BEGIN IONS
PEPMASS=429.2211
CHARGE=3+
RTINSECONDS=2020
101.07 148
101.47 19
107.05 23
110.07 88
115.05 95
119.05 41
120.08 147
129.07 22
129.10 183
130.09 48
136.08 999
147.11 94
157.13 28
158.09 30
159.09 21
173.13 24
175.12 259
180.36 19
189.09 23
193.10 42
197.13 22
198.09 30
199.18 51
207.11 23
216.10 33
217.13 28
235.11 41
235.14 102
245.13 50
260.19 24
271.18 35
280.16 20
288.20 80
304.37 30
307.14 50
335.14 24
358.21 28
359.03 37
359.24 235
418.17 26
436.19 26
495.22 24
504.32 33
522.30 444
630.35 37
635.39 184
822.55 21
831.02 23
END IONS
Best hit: GGGYTSQIYALR
ID confidence: near certain, 99%
Other candidates: none close
Modified residues: none | Calculated monoisotopic mass: 1284.6463 Da | Cleavages seen: 8 of 11 | Observed mass: 1284.641 Da
Annotated peaks:
y1	175.12
y2	288.20
y3	359.24
y4	522.30
y5	635.39
b2	115.05
b4	335.14
b5	436.19
y1-NH3	158.09
y2-NH3	271.18
b5-H2O	418.17
a4	307.14
int(TS)	189.09
int(SQ-H2O)	198.09
int(YA-CO)	207.11
int(SQ)	216.10
int(YA)	235.11
Imm-Q	101.07
Imm-Y	136.08

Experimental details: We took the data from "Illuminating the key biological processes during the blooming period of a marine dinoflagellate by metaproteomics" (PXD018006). Organism of origin: Prorocentrum donghaiense. Recorded for this sample: material: cells (field phytoplankton); setting: coastal sea, dinoflagellate bloom area; extract: tryptic peptides, high-pH reversed-phase fraction. Protease for the digest: trypsin. Run on Q Exactive HF, fragmented with HCD.